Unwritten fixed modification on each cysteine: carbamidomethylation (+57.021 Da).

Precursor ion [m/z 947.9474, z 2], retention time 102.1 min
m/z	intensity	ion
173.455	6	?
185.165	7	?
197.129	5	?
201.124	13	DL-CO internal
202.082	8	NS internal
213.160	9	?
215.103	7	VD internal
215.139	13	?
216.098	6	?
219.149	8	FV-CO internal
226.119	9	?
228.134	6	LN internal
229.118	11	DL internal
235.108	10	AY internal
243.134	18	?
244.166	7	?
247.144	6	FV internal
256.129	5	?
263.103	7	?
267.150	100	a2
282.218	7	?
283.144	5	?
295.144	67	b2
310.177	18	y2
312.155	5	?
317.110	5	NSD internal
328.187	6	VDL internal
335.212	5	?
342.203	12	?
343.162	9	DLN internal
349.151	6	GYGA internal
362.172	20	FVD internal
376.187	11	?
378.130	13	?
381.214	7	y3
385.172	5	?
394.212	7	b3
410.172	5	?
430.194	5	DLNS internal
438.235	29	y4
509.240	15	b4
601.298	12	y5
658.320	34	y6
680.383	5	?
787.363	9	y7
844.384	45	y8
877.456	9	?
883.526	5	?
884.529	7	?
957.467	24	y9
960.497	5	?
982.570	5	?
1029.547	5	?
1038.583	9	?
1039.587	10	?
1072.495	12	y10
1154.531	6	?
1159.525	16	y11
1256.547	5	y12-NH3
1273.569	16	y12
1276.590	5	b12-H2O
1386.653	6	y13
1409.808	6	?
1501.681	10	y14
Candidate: FFVDLNSDIGEGYGAYK
Match confidence: 99%
Modified residues: none
Theoretical neutral mass: 1893.8785 Da
Intensity explained: 71%
Backbone bonds with an ion: 14 of 16
Taxon: Fusobacterium nucleatum
Precursor neutral mass: 1893.880 Da
Order not shown by the fragments: Y16-K17

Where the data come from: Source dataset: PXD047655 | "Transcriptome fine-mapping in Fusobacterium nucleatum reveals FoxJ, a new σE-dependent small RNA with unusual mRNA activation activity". Sample origin: Fusobacterium nucleatum subsp. nucleatum ATCC 23726. Experimental condition: strain: ATCC 23726; material: cells; genome: NZ_CP028109.1. Proteins were cut into peptides with trypsin. Note that the data were acquired on Orbitrap Fusion with HCD fragmentation.